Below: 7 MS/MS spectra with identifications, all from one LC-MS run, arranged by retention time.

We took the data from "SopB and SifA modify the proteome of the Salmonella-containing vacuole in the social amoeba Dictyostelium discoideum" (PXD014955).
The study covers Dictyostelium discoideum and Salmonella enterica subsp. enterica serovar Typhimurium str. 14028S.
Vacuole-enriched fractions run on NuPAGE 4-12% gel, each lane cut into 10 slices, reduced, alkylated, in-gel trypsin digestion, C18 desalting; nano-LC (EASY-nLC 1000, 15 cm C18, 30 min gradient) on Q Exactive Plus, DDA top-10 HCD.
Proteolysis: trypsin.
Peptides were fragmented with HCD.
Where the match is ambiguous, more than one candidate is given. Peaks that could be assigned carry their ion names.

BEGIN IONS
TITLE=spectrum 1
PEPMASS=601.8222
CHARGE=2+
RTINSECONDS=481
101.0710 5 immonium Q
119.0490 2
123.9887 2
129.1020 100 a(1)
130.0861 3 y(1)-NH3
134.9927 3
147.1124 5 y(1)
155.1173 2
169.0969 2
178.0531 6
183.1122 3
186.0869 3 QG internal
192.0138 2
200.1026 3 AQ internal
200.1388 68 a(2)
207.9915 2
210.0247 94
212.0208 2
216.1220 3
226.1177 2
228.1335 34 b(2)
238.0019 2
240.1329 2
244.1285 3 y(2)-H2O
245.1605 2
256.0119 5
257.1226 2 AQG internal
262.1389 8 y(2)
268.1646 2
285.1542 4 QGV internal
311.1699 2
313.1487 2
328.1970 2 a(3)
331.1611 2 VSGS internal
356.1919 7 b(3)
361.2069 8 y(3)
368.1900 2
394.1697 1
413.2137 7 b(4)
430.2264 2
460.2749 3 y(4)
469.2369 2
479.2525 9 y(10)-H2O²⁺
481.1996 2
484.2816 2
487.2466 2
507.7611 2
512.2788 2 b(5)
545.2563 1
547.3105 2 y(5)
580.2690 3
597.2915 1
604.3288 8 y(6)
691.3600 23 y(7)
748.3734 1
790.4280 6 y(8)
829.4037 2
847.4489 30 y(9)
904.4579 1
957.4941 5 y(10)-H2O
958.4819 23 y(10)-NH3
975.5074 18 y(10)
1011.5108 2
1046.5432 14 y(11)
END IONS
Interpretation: (+57.02)-VAQGVSGSVVDK 0.85 / something unlisted 0.15
Cleavages seen: 11 of 11; Protein: Inosine-5'-monophosphate dehydrogenase (impdh, Q54QQ0); Protein's organism: Dictyostelium discoideum; Order not fixed by the main ion series: none

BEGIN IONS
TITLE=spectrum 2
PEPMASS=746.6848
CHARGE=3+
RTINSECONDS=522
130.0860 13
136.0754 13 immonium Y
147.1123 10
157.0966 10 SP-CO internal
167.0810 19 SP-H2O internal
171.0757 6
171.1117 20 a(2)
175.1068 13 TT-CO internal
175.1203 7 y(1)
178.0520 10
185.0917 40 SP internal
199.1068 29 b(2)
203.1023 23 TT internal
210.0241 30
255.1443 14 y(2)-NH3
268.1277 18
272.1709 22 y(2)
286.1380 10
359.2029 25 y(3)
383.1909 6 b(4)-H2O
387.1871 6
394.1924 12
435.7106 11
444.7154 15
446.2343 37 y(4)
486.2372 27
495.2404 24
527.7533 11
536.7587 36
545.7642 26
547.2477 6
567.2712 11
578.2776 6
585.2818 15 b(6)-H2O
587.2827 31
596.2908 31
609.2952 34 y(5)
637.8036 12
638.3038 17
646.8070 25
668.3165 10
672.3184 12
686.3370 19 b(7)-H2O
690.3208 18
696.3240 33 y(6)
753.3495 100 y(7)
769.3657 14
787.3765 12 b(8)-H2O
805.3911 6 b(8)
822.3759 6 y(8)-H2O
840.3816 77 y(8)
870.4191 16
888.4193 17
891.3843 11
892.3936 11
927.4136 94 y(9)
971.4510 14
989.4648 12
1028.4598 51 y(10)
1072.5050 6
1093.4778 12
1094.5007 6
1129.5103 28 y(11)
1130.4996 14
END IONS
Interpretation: TPTTTTTTTTTTTSSGSYSSPR via the M+1 peak 0.99
Cleavages seen: 13 of 21; Protein: Uncharacterized protein (DDB_G0282713, Q54S17); Protein's organism: Dictyostelium discoideum; Order not fixed by the main ion series: T1-P2

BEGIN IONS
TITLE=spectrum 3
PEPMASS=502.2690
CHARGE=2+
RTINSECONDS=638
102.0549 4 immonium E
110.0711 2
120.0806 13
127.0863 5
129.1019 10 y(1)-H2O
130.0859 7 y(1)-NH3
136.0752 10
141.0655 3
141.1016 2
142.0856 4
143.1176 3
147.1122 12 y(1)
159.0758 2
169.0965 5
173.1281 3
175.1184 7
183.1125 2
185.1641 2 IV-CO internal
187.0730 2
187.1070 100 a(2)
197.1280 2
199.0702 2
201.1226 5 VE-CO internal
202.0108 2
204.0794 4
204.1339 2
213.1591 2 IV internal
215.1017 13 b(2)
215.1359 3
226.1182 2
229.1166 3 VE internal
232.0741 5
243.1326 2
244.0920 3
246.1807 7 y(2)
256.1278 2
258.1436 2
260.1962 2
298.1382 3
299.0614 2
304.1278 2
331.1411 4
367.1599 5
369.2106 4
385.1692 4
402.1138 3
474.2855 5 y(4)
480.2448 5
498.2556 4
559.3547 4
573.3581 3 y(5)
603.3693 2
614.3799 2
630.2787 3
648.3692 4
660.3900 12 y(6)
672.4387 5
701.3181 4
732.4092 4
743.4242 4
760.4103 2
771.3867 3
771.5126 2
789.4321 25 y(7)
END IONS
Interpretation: DVESVS(+27.99)IVK 0.85 / something unlisted 0.15
Cleavages seen: 6 of 8; Protein: Protein disulfide-isomerase 2 (pdi2, Q54EN4); Protein's organism: Dictyostelium discoideum; Order not fixed by the main ion series: D1-V2, S6-I7

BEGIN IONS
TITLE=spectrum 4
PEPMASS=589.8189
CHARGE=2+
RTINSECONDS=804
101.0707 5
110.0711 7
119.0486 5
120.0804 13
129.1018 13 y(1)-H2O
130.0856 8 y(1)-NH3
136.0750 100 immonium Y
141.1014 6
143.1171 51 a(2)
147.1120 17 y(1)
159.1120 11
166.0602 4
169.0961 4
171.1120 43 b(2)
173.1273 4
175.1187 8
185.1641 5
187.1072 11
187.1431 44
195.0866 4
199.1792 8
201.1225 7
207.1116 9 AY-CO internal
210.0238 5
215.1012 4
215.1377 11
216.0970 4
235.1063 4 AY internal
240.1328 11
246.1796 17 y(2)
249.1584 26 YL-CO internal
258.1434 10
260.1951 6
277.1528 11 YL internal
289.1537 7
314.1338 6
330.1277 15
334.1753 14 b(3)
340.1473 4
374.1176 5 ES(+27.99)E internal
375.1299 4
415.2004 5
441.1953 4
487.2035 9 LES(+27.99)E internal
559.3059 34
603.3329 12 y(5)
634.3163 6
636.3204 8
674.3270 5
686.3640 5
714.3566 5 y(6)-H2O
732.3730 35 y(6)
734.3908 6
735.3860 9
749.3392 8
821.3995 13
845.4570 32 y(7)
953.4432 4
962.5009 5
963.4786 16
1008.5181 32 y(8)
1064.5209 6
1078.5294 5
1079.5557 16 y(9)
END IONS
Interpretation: VAYLES(+27.99)EIVK 0.85 / something unlisted 0.15
Cleavages seen: 7 of 9; Protein: Coronin-A (corA, P27133); Protein's organism: Dictyostelium discoideum; Order not fixed by the main ion series: S6-I8

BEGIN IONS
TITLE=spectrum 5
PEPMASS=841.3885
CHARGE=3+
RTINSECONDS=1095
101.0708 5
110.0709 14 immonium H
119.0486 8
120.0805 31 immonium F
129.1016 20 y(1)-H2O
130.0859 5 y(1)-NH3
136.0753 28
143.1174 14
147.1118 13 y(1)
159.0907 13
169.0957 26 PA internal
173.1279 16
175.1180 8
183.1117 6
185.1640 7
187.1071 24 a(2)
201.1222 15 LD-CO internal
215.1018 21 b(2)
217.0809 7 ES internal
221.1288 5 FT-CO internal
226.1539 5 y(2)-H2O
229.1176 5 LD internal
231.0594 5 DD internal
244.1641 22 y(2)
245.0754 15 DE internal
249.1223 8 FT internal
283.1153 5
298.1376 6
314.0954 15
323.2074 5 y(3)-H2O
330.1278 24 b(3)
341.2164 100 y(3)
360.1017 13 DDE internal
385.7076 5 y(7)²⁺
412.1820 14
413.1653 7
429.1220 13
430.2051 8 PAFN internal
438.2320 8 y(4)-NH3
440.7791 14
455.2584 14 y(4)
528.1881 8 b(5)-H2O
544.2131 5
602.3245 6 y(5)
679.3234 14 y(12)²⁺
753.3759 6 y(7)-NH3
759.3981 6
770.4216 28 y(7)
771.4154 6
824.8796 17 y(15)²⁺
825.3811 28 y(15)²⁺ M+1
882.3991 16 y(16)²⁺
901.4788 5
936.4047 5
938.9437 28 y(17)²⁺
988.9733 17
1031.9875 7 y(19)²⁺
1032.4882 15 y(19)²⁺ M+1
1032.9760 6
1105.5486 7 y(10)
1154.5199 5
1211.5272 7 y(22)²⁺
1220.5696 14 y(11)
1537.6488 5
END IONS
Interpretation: VDDESVLDGSFHDSFTPAFNPPK via the M+1 peak 0.99
Cleavages seen: 16 of 22; Protein: Calnexin (cnxA, Q55BA8); Protein's organism: Dictyostelium discoideum; Order not fixed by the main ion series: S5-V6, G9-F11, S14-T16, P17-A18

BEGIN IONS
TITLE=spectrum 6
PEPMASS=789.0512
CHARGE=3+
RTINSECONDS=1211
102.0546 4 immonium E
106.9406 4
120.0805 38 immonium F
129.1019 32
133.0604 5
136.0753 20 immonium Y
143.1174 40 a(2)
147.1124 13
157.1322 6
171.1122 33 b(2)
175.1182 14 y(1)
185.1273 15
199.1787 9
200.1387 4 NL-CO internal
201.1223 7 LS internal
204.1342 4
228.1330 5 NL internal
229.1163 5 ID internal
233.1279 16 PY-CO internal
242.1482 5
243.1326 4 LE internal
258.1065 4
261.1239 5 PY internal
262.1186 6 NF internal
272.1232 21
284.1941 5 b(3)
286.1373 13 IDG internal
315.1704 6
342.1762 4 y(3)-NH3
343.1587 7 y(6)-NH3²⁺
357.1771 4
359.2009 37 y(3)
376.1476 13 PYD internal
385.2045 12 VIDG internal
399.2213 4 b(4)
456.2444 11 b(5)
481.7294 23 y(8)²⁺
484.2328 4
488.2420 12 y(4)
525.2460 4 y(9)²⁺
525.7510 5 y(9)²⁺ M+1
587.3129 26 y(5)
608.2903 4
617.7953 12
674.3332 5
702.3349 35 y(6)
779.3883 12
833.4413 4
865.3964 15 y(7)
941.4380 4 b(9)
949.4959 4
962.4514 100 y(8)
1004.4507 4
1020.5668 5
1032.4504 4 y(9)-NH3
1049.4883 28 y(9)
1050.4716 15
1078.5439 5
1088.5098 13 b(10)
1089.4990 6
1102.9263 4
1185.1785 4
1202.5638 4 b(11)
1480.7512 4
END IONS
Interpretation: AVIDGLEENFNLSPYDVEPSR via the M+1 peak 0.99
Cleavages seen: 15 of 20; Protein: 3-ketoacyl-CoA synthase (cutA, Q6TMJ4); Protein's organism: Dictyostelium discoideum; Order not fixed by the main ion series: A1-V2, L6-N9, P19-S20

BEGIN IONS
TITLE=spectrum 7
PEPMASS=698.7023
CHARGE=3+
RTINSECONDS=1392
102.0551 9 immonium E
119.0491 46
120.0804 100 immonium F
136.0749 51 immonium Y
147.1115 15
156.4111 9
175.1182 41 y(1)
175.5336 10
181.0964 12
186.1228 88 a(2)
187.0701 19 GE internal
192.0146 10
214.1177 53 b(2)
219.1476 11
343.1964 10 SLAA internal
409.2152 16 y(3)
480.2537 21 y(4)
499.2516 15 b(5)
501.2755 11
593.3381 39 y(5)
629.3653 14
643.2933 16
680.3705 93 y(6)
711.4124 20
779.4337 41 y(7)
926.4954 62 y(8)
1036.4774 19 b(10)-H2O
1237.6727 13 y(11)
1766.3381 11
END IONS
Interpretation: NVVGEEIDPTIFVSLAAYR via the M+1 peak 0.99
Cleavages seen: 10 of 18; Order not fixed by the main ion series: N1-V2, V3-E5, E6-D8, P9-I11, A17-Y18